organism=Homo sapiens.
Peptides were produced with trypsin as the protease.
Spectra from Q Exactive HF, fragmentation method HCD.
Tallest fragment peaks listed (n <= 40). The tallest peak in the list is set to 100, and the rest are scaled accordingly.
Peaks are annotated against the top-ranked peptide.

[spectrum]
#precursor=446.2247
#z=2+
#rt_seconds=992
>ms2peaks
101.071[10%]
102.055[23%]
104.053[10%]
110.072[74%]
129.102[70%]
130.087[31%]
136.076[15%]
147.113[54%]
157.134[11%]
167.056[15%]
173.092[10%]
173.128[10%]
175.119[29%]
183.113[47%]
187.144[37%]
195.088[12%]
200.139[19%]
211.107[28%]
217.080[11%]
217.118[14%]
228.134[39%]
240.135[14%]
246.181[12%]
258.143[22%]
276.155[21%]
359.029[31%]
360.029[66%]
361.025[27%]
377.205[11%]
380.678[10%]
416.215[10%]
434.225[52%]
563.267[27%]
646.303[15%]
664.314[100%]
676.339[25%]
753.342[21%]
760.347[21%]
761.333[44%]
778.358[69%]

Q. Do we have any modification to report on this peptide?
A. No, there is none to report.

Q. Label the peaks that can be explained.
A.
147.113  y1 +K
276.155  y2 +E
377.205  y3 +T
434.225  y4 +G
563.267  y5 +E
664.314  y6 +T
778.358  y7 +N
228.134  b2 +LN
129.102  y1-H2O
130.087  y1-NH3
258.143  y2-H2O
416.215  y4-H2O
646.303  y6-H2O
760.347  y7-H2O
761.333  y7-NH3
380.678  y7-H2O++
211.107  b2-NH3
200.139  a2
102.055  immonium E

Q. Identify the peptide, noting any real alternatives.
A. LNTEGTEK [0.99]

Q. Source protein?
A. Disintegrin and metalloproteinase domain-containing protein 23 (ADAM23, O75077), residues 630 to 637.

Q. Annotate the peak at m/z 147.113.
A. m/z 147.113 is y1: the last residue (K), charge 1+.

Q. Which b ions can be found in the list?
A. b2.

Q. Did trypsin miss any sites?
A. Zero.